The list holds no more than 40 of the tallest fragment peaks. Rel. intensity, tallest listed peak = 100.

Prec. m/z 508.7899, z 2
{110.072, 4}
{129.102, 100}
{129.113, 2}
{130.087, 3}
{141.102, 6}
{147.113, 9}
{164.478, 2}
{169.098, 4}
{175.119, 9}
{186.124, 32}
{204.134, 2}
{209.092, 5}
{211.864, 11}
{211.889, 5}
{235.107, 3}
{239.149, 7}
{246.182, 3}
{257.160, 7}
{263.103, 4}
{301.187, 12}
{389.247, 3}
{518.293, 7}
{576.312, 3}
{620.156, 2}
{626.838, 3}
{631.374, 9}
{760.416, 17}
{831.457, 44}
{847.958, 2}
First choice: GKAEIETIR (99%)
Modified residues: none; Formula: C43H77N13O15; Theoretical neutral mass: 1015.5662 Da; Precursor mass error: -0.9 ppm; Matched intensity: 45%; Cleavages seen: 6 of 8; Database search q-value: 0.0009; Source protein: DNA topoisomerase 4 subunit A (parC, Q45066); Protein's organism: Bacillus subtilis; Observed mass: 1015.565 Da; Stretches of unproven order: G1-K2, T7-I8
Matched peaks: 831.457 y7, 186.124 b2, 760.416 y6, 175.119 y1, 631.374 y5, 239.149 b3-H2O, 518.293 y4, 257.160 b3, 169.098 b2-NH3, 389.247 y3, 129.113 immonium R

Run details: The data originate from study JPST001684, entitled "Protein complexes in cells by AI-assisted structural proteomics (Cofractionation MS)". The material is from Bacillus subtilis subsp. subtilis str. 168. Sample conditions: strain: 168. Digestion enzyme: trypsin. The mass spectrometer used for acquisition was Q Exactive.